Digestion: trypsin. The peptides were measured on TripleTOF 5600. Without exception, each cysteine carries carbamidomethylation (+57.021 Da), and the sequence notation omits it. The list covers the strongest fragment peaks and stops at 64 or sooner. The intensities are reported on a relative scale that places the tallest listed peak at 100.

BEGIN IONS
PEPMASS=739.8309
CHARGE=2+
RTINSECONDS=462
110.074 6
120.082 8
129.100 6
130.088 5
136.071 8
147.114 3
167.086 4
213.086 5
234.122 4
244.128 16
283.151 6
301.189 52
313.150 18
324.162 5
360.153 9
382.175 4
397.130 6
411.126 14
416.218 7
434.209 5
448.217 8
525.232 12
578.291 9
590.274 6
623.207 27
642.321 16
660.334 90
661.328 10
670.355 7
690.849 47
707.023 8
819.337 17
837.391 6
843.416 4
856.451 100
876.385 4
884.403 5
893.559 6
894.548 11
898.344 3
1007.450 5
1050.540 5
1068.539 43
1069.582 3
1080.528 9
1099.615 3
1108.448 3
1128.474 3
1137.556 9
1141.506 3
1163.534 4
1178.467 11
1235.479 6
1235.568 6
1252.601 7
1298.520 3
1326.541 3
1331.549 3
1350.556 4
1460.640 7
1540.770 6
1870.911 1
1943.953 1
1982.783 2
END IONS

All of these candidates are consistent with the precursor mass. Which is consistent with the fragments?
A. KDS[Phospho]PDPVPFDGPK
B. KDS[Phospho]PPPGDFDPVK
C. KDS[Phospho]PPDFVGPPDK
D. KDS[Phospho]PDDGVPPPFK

Candidate A. b and y ions matched to peaks: 13 for A, 5 for B, 5 for C and 7 for D.

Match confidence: confident, 99%
Marked peaks:
120.082 → imm(F)
130.088 → y1-NH3
147.114 → y1
213.086 → int PD
244.128 → b2
301.189 → y3
313.150 → b3-H3PO4
360.153 → int PFD
411.126 → b3
416.218 → y4
525.232 → b5-H3PO4
623.207 → b5
642.321 → y6-H2O
660.334 → y6
690.849 → p-H3PO4 2+
819.337 → b7
856.451 → y8
1050.540 → y10-H2O
1068.539 → y10
1137.556 → y11-H3PO4
1178.467 → b10
1235.479 → b11
1252.601 → y12-H3PO4
1350.556 → y12